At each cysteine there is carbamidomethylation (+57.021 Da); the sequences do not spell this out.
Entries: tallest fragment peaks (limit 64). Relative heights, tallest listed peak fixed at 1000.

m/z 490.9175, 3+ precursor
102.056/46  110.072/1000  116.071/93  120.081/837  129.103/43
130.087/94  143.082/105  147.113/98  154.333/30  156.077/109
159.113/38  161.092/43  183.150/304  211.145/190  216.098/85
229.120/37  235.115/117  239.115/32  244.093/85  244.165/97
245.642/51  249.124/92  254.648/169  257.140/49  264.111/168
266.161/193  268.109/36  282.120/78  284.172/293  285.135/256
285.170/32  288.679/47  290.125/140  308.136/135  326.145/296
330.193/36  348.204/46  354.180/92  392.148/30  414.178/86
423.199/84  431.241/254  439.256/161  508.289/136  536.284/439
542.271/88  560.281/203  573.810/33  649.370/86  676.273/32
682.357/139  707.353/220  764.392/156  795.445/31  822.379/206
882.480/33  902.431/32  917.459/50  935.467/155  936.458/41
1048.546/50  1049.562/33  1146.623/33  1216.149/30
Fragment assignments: imm H 110.072; imm F 120.081; b5+ 536.284; int PL-CO 183.150; b3+ 326.145; y2+ 284.172; int FH 285.135; y3+ 431.241; y5+ 707.353; y6+ 822.379; y4+ 560.281; y2-H2O+ 266.161; int PL 211.145; int PLLD 439.256; b7+ 764.392; y7+ 935.467; a5+ 508.289; b3-H2O+ 308.136; y1+ 147.113; y1-NH3+ 130.087; y5++ 354.180; y4-H2O+ 542.271; b6+ 649.370; int EFH 414.178; b4+ 423.199; y7-H2O+ 917.459; y8+ 1048.546; int FH-CO 257.140; int HPL 348.204; imm E 102.056; y1-H2O+ 129.103; a2+ 161.092; int LD 229.120; int TH 239.115; int DFE 392.148
Proposed sequence: STHPLLDFEFHK
Certainty: 0.99
Also possible: none found
Chemical formula: C69H99N17O19
Matched intensity: 76%
Bonds covered: 9 of 11
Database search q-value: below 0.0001
Protein match: Elongation factor Ts, mitochondrial (mEFTs, Q9VJC7)
Location: 223-234
Taxon: Drosophila melanogaster
Order taken from the database: S1-H3

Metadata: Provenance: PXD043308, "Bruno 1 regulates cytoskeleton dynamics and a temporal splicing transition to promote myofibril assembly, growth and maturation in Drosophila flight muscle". Source species: Drosophila melanogaster. Experimental condition: material: flight muscle. Enzyme: trypsin. Note that the data were acquired on Q Exactive HF with HCD fragmentation.